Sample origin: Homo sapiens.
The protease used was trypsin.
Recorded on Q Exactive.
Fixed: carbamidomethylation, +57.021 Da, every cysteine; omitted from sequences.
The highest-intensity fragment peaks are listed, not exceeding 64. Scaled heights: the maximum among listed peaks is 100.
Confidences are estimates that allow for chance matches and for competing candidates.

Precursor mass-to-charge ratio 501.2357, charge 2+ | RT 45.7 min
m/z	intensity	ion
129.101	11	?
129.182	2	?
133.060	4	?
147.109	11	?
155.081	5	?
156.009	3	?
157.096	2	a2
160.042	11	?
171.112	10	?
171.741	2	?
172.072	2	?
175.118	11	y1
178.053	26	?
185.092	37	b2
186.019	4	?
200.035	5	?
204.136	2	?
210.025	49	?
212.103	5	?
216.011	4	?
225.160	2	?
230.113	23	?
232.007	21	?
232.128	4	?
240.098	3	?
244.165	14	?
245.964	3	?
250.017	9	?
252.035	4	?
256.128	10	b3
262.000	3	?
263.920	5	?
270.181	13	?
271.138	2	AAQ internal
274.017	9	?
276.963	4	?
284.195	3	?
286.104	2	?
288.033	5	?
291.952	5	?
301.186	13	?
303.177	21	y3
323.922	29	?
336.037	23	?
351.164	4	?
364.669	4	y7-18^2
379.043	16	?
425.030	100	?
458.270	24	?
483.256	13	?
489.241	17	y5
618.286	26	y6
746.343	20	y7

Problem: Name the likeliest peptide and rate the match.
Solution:
- [Acetyl]-AAAQEADGAR (99%)

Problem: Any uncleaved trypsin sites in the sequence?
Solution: Missed sites: 0.

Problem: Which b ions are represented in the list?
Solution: b2 and b3.

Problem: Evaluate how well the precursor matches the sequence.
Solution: That is an error of -0.5 ppm, since the calculated m/z is 501.2360.